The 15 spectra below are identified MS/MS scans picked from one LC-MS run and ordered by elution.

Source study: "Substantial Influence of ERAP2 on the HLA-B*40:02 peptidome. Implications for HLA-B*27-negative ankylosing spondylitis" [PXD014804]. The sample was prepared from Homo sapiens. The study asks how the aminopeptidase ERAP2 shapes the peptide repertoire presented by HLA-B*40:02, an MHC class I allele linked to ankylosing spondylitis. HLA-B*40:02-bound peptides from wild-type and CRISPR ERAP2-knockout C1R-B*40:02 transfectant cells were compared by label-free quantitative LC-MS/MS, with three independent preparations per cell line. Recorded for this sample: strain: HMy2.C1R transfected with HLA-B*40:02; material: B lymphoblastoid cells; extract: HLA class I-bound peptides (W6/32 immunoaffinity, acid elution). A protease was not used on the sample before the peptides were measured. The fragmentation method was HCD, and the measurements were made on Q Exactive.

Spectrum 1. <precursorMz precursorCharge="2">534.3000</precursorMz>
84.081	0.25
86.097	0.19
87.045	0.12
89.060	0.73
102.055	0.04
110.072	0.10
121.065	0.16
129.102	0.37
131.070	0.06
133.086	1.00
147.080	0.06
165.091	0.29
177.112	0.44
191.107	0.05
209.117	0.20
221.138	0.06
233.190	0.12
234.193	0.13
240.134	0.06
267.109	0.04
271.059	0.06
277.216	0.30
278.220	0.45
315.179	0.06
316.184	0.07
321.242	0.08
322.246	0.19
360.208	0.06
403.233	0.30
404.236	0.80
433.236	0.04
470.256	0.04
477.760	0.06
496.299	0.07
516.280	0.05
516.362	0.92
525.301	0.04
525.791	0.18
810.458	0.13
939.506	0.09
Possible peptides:
1. KENSLHRAL, 0.90
Modified residues: none
Chemical formula: C45H78N16O14
Cleavages seen: 4 of 8
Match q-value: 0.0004
Peak labels: y4 496.30, y7 810.46, y8 939.51, y8++ 470.26, b7++ 433.24, b2-H2O 240.13, parent-H2O++ 525.30, parent-NH3++ 525.79, immonium K-NH3 84.08, immonium L/I 86.10, immonium E 102.06, immonium H 110.07

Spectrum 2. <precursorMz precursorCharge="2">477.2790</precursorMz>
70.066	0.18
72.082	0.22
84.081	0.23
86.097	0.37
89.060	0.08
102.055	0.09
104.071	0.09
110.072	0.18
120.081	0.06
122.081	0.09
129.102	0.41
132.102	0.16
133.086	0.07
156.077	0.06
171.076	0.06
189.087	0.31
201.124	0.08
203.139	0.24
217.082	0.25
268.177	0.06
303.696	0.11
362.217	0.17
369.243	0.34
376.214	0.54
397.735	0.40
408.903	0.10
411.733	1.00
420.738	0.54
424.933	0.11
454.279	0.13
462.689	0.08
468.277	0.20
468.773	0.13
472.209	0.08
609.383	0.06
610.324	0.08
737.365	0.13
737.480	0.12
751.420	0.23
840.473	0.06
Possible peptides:
1. SEKRLHAL, 0.99
Modified residues: none
Chemical formula: C41H72N14O12
Cleavages seen: 4 of 7
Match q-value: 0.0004
Peak labels: y1 132.10, y2 203.14, y5 609.38, y6 737.48, y6++ 369.24, b2 217.08, b6 751.42, b6++ 376.21, b7++ 411.73, a2 189.09, parent-H2O++ 468.28, immonium K-NH3 84.08, immonium L/I 86.10, immonium E 102.06, immonium H 110.07

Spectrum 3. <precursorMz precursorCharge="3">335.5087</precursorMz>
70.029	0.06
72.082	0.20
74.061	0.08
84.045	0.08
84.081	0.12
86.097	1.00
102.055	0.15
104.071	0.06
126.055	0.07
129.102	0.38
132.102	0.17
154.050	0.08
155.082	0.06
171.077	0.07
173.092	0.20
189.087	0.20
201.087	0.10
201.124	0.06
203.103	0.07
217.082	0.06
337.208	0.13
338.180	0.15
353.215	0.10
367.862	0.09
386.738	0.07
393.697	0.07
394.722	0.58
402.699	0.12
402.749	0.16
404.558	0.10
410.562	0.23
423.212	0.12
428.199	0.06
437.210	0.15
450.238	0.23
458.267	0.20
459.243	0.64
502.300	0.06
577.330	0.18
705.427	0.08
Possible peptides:
1. SEDRARASL, 0.99
Modified residues: none
Chemical formula: C39H69N15O16
Cleavages seen: 5 of 8
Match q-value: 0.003
Peak labels: y1 132.10, y6++ 337.21, y7++ 394.72, y8++ 459.24, b2 217.08, b7++ 393.70, b8++ 437.21, y2-H2O 201.12, y8-H2O++ 450.24, a2 189.09, immonium E-H2O 84.05, immonium L/I 86.10, immonium E 102.06

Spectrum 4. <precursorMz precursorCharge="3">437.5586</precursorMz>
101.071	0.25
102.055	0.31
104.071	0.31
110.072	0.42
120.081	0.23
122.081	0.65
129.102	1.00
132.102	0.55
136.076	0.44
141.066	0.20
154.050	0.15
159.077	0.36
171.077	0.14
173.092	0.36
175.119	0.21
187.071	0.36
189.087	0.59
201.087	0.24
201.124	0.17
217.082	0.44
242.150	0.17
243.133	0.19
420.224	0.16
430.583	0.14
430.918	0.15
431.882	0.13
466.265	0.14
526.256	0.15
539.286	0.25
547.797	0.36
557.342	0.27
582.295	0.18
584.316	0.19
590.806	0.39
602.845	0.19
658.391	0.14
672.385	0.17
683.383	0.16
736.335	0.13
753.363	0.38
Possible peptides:
1. SEYHRIQHQL, 0.90
Modified residues: none
Chemical formula: C57H87N19O17
Cleavages seen: 4 of 9
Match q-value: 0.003
Peak labels: y1 132.10, y7++ 466.27, y8++ 547.80, b2 217.08, b8++ 526.26, y2-H2O 242.15, y2-NH3 243.13, y8-NH3++ 539.29, a2 189.09, parent-NH3+++ 431.88, immonium Q 101.07, immonium E 102.06, immonium H 110.07, immonium Y 136.08

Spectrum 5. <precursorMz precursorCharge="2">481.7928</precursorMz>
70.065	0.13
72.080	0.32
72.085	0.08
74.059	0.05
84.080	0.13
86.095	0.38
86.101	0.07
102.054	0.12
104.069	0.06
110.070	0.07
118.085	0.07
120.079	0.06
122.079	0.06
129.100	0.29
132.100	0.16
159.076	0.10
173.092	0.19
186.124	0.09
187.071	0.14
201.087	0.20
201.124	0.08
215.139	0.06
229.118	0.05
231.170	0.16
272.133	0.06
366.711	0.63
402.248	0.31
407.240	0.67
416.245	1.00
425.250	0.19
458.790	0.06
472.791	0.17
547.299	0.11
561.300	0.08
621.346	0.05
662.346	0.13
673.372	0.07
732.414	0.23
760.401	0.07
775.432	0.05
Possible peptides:
1. RDFKGKVL, 0.90
Modified residues: none
Chemical formula: C44H75N13O11
Cleavages seen: 4 of 7
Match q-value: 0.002
Peak labels: y1 132.10, y2 231.17, b2 272.13, b4 547.30, b6 732.41, b6++ 366.71, b7++ 416.25, b7-H2O++ 407.24, parent-H2O++ 472.79, int(KG) 186.12, immonium V 72.08, immonium K-NH3 84.08, immonium L/I 86.10, immonium F 120.08

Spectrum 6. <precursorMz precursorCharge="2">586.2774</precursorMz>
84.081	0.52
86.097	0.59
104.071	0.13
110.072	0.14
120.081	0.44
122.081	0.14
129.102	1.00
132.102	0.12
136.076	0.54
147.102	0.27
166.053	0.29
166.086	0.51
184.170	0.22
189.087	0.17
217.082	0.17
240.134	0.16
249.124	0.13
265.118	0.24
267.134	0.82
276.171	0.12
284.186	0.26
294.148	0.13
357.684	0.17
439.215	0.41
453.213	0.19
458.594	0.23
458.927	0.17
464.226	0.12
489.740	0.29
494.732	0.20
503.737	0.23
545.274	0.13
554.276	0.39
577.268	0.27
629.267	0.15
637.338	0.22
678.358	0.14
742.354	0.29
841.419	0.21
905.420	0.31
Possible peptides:
1. SEKHM[Oxidation]IYTF, 0.99
Modified residues: oxidation on M5
Chemical formula: C53H78N12O16S
Cleavages seen: 5 of 8
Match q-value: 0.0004
Peak labels: y1 166.09, y2 267.13, b2 217.08, b5 629.27, b6 742.35, b7 905.42, b7++ 453.21, b8++ 503.74, y2-H2O 249.12, b4-H2O 464.23, b6-CH4SO 678.36, b7-CH4SO 841.42, b8-H2O++ 494.73, a2 189.09, parent-CH4SO++ 554.28, parent-H2O++ 577.27, int(YT) 265.12, immonium K-NH3 84.08, immonium L/I 86.10, immonium H 110.07, immonium F 120.08, immonium Y 136.08

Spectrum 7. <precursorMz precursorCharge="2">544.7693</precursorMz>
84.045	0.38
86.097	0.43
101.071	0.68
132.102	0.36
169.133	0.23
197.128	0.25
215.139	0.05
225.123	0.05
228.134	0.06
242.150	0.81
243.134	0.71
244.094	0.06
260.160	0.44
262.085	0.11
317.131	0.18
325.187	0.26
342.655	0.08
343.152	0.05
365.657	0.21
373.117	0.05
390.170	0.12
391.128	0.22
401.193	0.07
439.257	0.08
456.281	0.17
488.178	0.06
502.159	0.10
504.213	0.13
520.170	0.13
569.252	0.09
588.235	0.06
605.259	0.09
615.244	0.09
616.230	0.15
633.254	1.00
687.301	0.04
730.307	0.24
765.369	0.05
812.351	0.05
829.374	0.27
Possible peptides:
1. IEM[Oxidation]NEPVQL, 0.99
Modified residues: oxidation on M3
Chemical formula: C46H77N11O17S
Cleavages seen: 7 of 8
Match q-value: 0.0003
Peak labels: y1 132.10, y2 260.16, y4 456.28, b2 243.13, b3 390.17, b4 504.21, b5 633.25, b6 730.31, b7 829.37, y2-H2O 242.15, y4-NH3 439.26, b2-H2O 225.12, b5-CH4SO 569.25, b5-H2O 615.24, b5-NH3 616.23, b7-NH3 812.35, a2 215.14, a5 605.26, int(PV-CO) 169.13, int(PV) 197.13, int(VQ) 228.13, int(NE) 244.09, int(M[Oxidation]N) 262.09, int(PVQ) 325.19, int(EM[Oxidation]N-H2O) 373.12, int(EM[Oxidation]N) 391.13, int(M[Oxidation]NEP) 488.18, int(EM[Oxidation]NE) 520.17, immonium E-H2O 84.05, immonium L/I 86.10, immonium Q 101.07

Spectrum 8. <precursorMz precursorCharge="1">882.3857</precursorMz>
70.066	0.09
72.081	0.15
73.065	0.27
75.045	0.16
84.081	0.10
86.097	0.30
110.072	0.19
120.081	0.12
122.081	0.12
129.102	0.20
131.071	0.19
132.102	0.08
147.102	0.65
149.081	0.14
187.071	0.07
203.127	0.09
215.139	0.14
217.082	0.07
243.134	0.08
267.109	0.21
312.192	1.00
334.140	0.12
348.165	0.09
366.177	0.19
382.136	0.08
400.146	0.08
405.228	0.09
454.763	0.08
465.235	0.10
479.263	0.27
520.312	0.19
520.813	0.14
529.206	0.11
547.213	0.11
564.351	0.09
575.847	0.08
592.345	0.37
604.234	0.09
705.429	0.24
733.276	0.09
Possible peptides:
1. SEGGSFGEL, 0.90
Modified residues: none
Chemical formula: C37H55N9O16
Cleavages seen: 3 of 8
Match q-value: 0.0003
Peak labels: y1 132.10, y4 465.24, b2 217.08, y2-H2O 243.13, b5-H2O 400.15, b6-H2O 547.21, b7-H2O 604.23, b8-H2O 733.28, immonium L/I 86.10, immonium F 120.08

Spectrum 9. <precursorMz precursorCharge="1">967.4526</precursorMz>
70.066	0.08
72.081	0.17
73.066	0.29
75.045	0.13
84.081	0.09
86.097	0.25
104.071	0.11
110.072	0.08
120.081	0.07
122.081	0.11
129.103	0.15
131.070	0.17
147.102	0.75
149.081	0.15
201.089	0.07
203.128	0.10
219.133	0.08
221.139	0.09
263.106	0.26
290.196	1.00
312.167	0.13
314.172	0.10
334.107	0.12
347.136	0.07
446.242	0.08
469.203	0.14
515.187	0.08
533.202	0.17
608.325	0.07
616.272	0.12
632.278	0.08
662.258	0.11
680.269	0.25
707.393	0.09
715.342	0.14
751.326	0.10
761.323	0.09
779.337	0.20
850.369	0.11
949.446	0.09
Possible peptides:
1. GEM[Oxidation]AGAFVAV, 0.99
Modified residues: oxidation on M3
Chemical formula: C42H66N10O14S
Cleavages seen: 5 of 9
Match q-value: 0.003
Peak labels: b3 334.11, b6 533.20, b7 680.27, b8 779.34, b9 850.37, b6-CH4SO 469.20, b6-H2O 515.19, b7-CH4SO 616.27, b7-H2O 662.26, b8-CH4SO 715.34, b8-H2O 761.32, parent-H2O 949.45, int(M[Oxidation]AGA) 347.14, immonium V 72.08, immonium F 120.08

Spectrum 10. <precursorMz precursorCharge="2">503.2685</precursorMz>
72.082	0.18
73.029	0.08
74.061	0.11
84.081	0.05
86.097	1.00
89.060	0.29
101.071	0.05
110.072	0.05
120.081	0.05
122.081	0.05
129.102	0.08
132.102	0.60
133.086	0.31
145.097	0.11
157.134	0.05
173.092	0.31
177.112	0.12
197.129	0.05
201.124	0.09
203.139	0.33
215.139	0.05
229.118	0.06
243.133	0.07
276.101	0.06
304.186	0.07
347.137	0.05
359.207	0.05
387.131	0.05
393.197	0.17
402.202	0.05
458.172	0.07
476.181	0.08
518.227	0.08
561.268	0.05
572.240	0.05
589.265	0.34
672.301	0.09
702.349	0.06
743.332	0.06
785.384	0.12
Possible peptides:
1. IEM[Oxidation]QAITAL, 0.99
Modified residues: oxidation on M3
Chemical formula: C43H76N10O15S
Cleavages seen: 6 of 8
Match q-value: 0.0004
Peak labels: y1 132.10, y2 203.14, y3 304.19, b2 243.13, b4 518.23, b5 589.27, b6 702.35, b5-NH3 572.24, b7-H2O 785.38, a2 215.14, a5 561.27, int(TA-CO) 145.10, int(TA) 173.09, int(M[Oxidation]Q) 276.10, int(M[Oxidation]QA) 347.14, int(EM[Oxidation]QA) 476.18, immonium T 74.06, immonium L/I 86.10, immonium Q 101.07

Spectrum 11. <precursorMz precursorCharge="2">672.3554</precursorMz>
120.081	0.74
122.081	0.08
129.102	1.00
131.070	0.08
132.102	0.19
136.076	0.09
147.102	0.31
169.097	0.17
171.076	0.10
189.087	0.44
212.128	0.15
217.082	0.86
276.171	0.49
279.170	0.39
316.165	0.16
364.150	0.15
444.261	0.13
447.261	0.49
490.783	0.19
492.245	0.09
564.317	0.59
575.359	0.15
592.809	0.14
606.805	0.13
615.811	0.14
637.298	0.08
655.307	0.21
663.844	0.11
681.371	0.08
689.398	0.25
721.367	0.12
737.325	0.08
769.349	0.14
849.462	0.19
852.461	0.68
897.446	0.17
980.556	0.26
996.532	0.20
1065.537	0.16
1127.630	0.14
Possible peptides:
1. SEFKYNKPAFL, 0.99
Modified residues: none
Chemical formula: C65H94N14O17
Cleavages seen: 8 of 10
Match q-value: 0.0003
Peak labels: y1 132.10, y2 279.17, y4 447.26, y5 575.36, y6 689.40, y7 852.46, y8 980.56, y8++ 490.78, y9 1127.63, y9++ 564.32, b2 217.08, b3 364.15, b4 492.25, b5 655.31, b6 769.35, b7 897.45, b9 1065.54, b10++ 606.81, b5-H2O 637.30, a2 189.09, parent-NH3++ 663.84, int(PA) 169.10, int(FK) 276.17, int(PAF) 316.17, int(KPAF) 444.26, immonium F 120.08, immonium Y 136.08

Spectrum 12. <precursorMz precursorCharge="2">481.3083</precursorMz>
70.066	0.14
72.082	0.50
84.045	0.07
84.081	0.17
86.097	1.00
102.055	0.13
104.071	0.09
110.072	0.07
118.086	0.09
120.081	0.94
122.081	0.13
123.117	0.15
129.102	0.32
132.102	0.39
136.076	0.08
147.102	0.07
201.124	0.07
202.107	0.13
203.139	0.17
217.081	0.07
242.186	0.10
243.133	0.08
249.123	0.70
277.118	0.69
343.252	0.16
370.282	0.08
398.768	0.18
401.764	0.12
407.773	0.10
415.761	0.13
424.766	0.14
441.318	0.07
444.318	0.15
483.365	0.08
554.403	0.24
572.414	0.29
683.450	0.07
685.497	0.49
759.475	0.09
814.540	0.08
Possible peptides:
1. FEIKKLAL, 0.99
Modified residues: none
Chemical formula: C47H80N10O11
Cleavages seen: 6 of 7
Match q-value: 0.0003
Peak labels: y1 132.10, y2 203.14, y4 444.32, y5 572.41, y6 685.50, y6++ 343.25, y7 814.54, y7++ 407.77, b2 277.12, b6 759.48, b7++ 415.76, y7-H2O++ 398.77, a2 249.12, int(IK) 242.19, int(EI) 243.13, int(IKK) 370.28, int(KKLA) 441.32, int(IKKL) 483.37, immonium E-H2O 84.05, immonium K-NH3 84.08, immonium L/I 86.10, immonium E 102.06, immonium F 120.08

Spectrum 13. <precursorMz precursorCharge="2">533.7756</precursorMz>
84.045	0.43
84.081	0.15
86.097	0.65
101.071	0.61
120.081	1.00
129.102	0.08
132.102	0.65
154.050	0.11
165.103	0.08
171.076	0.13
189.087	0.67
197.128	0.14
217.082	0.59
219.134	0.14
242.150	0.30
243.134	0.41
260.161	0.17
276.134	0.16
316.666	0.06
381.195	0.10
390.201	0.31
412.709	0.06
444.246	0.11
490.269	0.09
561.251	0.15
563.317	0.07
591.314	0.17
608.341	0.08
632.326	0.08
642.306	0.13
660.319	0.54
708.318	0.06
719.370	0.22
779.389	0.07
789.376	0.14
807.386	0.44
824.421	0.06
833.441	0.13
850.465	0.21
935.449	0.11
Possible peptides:
1. SETKDVFQL, 0.99
Modified residues: none
Chemical formula: C47H75N11O17
Cleavages seen: 5 of 8
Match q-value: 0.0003
Peak labels: y1 132.10, y2 260.16, y7 850.47, b2 217.08, b5 561.25, b6 660.32, b7 807.39, b8 935.45, y2-H2O 242.15, y2-NH3 243.13, y3-NH3 390.20, y7-NH3 833.44, b6-H2O 642.31, b7-H2O 789.38, a2 189.09, a6 632.33, a7 779.39, int(FQ) 276.13, int(TKDV) 444.25, int(KDVF) 490.27, immonium E-H2O 84.05, immonium K-NH3 84.08, immonium L/I 86.10, immonium Q 101.07, immonium F 120.08

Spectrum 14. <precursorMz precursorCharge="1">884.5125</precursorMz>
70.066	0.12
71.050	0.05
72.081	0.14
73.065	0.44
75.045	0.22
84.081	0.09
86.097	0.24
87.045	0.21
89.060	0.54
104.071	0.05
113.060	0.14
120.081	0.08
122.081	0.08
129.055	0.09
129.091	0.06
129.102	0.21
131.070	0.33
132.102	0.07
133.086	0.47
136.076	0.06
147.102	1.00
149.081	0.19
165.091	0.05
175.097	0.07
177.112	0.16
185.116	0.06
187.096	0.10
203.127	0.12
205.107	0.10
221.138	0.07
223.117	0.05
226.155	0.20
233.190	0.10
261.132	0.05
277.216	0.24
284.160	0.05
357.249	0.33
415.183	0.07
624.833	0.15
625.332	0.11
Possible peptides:
1. AEVDLPKL, 0.90
Modified residues: none
Chemical formula: C40H69N9O13
Cleavages seen: 3 of 7
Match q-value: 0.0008
Peak labels: y1 132.10, y3 357.25, b4 415.18, immonium P 70.07, immonium V 72.08, immonium K-NH3 84.08, immonium L/I 86.10

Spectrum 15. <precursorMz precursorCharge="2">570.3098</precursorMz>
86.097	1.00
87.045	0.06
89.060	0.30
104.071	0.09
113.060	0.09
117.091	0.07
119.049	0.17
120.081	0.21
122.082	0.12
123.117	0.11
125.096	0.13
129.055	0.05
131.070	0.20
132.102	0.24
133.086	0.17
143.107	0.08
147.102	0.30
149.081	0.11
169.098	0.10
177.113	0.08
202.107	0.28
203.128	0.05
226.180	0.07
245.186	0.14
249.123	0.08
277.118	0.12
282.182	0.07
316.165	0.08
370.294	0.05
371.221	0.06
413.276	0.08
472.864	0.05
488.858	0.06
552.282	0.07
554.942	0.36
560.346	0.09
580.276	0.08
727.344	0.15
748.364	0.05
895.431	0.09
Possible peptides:
1. FEFGVFPAIL, 0.99
Modified residues: none
Chemical formula: C59H82N10O13
Cleavages seen: 5 of 9
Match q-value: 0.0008
Peak labels: y1 132.10, y2 245.19, y4 413.28, y5 560.35, b2 277.12, b5 580.28, b6 727.34, b8 895.43, a2 249.12, a5 552.28, int(PAI) 282.18, int(FPA) 316.17, immonium L/I 86.10, immonium F 120.08